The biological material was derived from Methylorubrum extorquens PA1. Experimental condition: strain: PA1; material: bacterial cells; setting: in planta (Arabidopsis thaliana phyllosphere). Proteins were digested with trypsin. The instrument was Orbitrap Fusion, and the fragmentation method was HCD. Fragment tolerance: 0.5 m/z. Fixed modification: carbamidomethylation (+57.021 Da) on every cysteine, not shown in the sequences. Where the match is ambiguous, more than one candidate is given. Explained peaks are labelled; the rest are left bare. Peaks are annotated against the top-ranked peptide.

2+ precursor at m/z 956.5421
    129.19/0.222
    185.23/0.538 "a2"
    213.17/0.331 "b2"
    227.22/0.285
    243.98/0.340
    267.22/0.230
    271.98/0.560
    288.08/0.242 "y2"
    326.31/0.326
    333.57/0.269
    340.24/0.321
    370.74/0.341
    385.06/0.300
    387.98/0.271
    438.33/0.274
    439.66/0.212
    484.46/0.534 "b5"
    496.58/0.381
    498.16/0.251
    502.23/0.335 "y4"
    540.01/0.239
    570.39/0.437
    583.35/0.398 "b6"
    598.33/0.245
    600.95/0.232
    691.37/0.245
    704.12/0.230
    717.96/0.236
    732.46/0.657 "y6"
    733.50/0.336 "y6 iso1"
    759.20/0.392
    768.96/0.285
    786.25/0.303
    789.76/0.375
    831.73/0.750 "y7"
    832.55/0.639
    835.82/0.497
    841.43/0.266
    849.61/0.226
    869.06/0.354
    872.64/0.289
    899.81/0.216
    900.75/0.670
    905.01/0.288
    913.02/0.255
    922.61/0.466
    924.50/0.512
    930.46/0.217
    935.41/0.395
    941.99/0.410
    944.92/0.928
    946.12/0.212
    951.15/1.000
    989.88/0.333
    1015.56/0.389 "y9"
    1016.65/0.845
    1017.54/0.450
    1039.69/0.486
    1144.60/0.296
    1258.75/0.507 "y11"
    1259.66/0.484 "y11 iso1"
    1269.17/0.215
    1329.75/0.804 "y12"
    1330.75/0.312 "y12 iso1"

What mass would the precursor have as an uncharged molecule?
1911.070 Da = 2 × (m/z − 1.00728).

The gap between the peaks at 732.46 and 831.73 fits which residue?
That is a gap of 99.27, so it matches valine (V) (residue mass 99.07).

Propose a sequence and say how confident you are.
  LVVGDVADQALVTETILR - confident

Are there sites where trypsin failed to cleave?
Missed sites: 0.

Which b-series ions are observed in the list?
b2, b5 and b6.

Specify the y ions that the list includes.
y2, y4, y6, y7, y9, y11 and y12.

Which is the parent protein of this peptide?
UDP-glucose 4-epimerase (galE, A0AAX3WCP4), residues 48 to 65 (other genes whose proteins hold it: 1).